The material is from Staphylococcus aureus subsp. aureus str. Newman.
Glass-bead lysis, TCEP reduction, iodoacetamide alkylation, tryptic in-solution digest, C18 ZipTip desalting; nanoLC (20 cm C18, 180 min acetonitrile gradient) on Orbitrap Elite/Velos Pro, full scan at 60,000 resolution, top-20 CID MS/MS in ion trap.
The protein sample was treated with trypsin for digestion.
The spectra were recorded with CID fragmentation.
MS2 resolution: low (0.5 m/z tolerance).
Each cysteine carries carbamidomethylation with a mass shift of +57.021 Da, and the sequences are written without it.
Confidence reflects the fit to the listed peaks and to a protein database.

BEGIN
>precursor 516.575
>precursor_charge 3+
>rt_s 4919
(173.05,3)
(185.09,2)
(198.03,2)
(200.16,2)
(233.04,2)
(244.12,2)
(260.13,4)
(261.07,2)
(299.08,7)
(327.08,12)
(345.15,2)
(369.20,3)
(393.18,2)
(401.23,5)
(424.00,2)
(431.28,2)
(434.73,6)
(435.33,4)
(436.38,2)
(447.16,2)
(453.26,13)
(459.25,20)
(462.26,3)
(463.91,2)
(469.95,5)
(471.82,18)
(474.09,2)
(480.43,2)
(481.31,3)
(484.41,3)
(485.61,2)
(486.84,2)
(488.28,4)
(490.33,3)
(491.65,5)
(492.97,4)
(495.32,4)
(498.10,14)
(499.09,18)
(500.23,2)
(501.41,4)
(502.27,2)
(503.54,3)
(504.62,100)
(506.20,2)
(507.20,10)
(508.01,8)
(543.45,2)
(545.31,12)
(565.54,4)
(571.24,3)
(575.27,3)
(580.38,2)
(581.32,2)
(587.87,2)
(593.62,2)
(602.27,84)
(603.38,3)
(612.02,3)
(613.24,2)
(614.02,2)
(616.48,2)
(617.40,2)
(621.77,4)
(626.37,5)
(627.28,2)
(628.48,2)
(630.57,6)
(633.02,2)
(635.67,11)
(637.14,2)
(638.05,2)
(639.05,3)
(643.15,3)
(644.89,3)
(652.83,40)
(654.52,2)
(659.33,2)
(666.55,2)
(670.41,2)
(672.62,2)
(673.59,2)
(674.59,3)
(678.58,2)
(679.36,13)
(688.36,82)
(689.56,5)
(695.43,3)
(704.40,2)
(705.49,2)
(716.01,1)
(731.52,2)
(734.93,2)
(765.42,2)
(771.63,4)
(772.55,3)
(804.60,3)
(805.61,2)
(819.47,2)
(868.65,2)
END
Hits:
* GDATNFTHWEELK	0.99
Modifications: none
Calculated mass: 1546.7052 Da
Intensity explained: 45%
Cleavages seen: 6 of 12
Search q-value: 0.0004
Protein match: Glucose-6-phosphate 1-dehydrogenase (zwf, A0A0H3KGM7)
Order not shown by the fragments: G1-D2, T7-H8, W9-K13
Peak labels:
| m/z | ion |
|---|---|
| 173.05 | b2 |
| 244.12 | b3 |
| 327.08 | b4-H2O |
| 459.25 | b5 |
| 471.82 | y7^2 |
| 507.20 | b9-NH3^2 or b9-H2O^2 |
| 545.31 | y8^2 |
| 602.27 | y9^2 |
| 635.67 | b11-H2O^2 |
| 652.83 | y10^2 |
| 679.36 | y11-H2O^2 or a7 |
| 688.36 | y11^2 |
| 704.40 | y5 |